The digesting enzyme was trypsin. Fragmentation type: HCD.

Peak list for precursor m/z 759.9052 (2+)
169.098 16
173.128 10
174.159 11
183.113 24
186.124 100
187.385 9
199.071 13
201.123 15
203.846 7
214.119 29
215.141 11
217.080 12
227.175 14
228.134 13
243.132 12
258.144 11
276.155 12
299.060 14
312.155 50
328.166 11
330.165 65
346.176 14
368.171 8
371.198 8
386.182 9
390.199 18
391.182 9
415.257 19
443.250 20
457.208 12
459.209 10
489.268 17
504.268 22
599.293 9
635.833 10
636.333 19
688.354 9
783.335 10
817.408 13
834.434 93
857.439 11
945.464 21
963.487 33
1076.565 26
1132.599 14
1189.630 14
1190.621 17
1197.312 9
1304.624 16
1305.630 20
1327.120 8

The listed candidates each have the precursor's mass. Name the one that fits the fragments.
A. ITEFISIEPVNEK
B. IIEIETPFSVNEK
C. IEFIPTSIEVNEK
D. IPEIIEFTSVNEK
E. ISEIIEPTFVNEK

(E)
Number of matched b and y ions: 4 for A, 4 for B, 4 for C, 3 for D and 10 for E.

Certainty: 99%
Labelled peaks: {"276.155": "y_2", "390.199": "y_3", "489.268": "y_4", "636.333": "y_5", "834.434": "y_7", "963.487": "y_8", "1076.565": "y_9", "201.123": "b_2", "330.165": "b_3", "443.250": "b_4", "258.144": "y_2-H2O", "817.408": "y_7-NH3", "945.464": "y_8-H2O", "183.113": "b_2-H2O", "312.155": "b_3-H2O", "173.128": "a_2", "415.257": "a_4", "186.124": "internal VN-CO", "199.071": "internal SE-H2O", "214.119": "internal VN", "215.141": "internal EI-CO", "217.080": "internal SE", "227.175": "internal II", "243.132": "internal EI", "328.166": "internal PTF-H2O", "346.176": "internal PTF"}